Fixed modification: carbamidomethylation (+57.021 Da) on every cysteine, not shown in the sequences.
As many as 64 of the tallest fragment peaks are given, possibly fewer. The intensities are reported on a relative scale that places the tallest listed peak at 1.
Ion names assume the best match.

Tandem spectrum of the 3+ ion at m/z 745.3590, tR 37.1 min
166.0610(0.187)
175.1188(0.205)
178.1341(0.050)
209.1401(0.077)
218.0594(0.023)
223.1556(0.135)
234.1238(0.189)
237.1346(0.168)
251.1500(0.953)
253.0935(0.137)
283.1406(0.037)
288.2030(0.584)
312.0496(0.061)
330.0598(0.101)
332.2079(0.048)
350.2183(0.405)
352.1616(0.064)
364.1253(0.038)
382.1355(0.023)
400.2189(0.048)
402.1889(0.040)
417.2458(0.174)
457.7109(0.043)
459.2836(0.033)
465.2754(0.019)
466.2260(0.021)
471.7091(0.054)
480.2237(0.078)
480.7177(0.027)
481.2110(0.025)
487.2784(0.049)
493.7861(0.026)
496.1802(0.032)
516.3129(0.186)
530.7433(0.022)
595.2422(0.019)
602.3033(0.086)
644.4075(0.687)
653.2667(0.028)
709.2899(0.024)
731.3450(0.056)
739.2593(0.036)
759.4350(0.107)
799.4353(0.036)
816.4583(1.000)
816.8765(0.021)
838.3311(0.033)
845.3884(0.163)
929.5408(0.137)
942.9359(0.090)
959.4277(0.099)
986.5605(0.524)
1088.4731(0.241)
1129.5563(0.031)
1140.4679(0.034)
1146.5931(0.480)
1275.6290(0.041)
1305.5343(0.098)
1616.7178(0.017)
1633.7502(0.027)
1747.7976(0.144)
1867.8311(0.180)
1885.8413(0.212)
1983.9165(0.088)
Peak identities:
y1 +R 175.12
y2 +I 288.20
y3 +E 417.25
y4 +V 516.31
y5 +K 644.41
y6 +D 759.44
y7 +G 816.46
y8 +I 929.54
y8²⁺ 465.28
y9 +G 986.56
y9²⁺ 493.79
y10 +C 1146.59
y11 +E 1275.63
y15 1747.80
y16²⁺ +H 942.94
y17 +V 1983.92
b2 +LH 251.15
b3 +V 350.22
b4 +H 487.28
b5 +D 602.30
b6 +E 731.35
b7 +N 845.39
b8 +N 959.43
b8²⁺ 480.22
b9 +E 1088.47
b11 +CG 1305.53
b11²⁺ 653.27
y3-NH3 400.22
y7-NH3 799.44
y10-NH3 1129.56
y16-NH3 1867.83
b3-H2O 332.21
b8-NH3²⁺ 471.71
a2 223.16
a4 459.28
internal HV-CO 209.14
internal CG 218.06
internal HV 237.13
internal HD 253.09
internal VHD 352.16
internal HDE-H2O 364.13
internal HDE 382.14
internal HDEN 496.18
Matches:
- LHVHDENNECGIGDKVEIR (very strong)
Intensity explained: 87%
Cleavages seen: 17 of 18
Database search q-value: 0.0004
Measured neutral mass: 2233.055 Da
Order taken from the database: L1-H2

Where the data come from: Enzyme used for proteolysis: trypsin.